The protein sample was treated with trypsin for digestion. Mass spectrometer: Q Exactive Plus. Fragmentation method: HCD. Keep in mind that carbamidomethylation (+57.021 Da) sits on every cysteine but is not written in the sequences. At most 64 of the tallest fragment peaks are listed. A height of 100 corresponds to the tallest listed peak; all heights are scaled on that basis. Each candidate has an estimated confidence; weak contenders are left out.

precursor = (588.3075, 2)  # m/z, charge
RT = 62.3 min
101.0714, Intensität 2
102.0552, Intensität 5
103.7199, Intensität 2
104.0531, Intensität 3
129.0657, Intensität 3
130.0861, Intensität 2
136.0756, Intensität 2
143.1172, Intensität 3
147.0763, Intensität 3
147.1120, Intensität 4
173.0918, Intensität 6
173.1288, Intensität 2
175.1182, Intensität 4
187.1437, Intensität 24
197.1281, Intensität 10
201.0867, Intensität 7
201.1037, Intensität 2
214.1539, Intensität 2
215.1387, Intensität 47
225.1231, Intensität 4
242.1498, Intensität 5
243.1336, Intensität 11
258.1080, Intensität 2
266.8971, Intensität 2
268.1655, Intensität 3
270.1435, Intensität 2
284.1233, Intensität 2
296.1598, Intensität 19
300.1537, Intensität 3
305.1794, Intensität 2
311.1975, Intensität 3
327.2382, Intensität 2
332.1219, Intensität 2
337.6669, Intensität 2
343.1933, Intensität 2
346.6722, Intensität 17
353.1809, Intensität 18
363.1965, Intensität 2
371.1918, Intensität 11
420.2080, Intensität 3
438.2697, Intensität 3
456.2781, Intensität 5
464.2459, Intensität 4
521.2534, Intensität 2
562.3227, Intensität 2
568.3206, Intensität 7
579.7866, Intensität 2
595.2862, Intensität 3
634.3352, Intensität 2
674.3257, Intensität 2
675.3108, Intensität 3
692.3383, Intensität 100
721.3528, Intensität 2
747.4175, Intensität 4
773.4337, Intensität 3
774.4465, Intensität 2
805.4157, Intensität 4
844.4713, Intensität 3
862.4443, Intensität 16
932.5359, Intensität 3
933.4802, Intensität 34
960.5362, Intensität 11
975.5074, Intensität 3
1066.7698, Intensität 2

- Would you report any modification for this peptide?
  Nope.

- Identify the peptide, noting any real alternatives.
  EIAGLPMTTSR (confidence 99%)

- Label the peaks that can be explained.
  AG-CO internal at 101.0714, a1 at 102.0552, immonium M at 104.0531, AG internal at 129.0657, y1 at 175.1182, a2 at 215.1387, b2-H2O at 225.1231, IAG internal at 242.1498, b2 at 243.1336, GLP internal at 268.1655, b3-H2O at 296.1598, y6-H2O++ at 337.6669, y6++ at 346.6722, b4-H2O at 353.1809, y3 at 363.1965, b4 at 371.1918, y4 at 464.2459, y5 at 595.2862, y6-H2O at 674.3257, y6-NH3 at 675.3108, y6 at 692.3383, y7 at 805.4157, y8 at 862.4443, y9 at 933.4802

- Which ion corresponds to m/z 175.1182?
  m/z 175.1182 is due to y1, that is, the last residue (R), charge 1+.

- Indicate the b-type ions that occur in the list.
  b2 and b4.